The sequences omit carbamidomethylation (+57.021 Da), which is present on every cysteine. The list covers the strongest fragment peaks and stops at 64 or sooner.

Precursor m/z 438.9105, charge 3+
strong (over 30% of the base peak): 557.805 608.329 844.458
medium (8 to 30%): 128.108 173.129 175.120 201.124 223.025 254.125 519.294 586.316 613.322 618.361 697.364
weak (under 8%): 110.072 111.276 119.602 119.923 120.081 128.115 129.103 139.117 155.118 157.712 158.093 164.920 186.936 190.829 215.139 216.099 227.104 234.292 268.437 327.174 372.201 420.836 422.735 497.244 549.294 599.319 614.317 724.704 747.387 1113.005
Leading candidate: VTNRPEVGSTVR
Match confidence: 99%
Chemical formula: C54H95N19O19; Calculated mass: 1313.7052 Da; Precursor error: +3.4 ppm; Matched intensity: 69%; Protein: Chaperone Ric-8B (RIC8B, Q9NVN3); Species: Homo sapiens; Measured neutral mass: 1313.710 Da
What each peak is:
- 158.093: y_1-NH3
- 173.129: a_2
- 175.120: y_1
- 201.124: b_2
- 216.099: internal-TN
- 227.104: internal-PE
- 372.201: internal-TNR
- 422.735: y_8^2
- 519.294: y_5
- 549.294: y_10-NH3^2
- 557.805: y_10^2
- 599.319: y_11-H2O^2
- 608.329: y_11^2
- 618.361: y_6
- 697.364: b_6
- 844.458: y_8

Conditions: The origin of the sample is Homo sapiens. These are HCD spectra.